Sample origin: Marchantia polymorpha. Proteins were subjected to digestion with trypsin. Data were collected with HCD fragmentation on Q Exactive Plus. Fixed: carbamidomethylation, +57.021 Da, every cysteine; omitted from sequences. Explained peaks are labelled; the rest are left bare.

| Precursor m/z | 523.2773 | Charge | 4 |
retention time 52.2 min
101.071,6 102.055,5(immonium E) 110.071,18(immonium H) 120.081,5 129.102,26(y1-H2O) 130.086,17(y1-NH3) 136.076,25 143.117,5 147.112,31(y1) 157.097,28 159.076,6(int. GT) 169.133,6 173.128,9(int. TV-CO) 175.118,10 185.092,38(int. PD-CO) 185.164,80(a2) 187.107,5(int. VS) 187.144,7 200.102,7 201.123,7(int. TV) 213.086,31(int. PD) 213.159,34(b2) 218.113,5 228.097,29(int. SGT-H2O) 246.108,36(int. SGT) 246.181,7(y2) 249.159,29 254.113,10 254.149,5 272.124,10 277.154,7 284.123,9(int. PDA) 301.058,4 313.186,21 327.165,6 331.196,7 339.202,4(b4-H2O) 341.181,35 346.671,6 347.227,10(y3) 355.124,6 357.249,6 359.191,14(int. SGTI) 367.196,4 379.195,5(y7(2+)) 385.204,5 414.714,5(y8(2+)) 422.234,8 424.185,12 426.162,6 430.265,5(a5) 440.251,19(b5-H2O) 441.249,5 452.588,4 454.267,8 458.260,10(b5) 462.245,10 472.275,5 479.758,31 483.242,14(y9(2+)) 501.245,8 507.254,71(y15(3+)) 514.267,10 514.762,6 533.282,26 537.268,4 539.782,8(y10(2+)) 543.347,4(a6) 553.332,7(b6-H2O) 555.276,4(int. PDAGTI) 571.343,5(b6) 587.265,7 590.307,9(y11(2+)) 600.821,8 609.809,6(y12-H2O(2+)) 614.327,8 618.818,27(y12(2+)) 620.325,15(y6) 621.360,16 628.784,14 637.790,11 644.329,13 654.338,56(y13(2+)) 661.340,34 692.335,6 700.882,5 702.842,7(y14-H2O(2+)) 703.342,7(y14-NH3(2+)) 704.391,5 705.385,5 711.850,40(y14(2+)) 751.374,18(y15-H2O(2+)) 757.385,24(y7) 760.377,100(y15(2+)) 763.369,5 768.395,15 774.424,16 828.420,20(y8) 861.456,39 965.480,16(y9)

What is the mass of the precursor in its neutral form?
Mass (neutral) 2089.080 Da, computed as (m/z − 1.00728) × 4.

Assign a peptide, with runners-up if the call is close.
LVSGTIPDAGTIHAHGSETVK
Assignment confidence: 0.99

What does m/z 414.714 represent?
The peak at m/z 414.714 is y8(2+): the last 8 residues (AHGSETVK), charge 2+.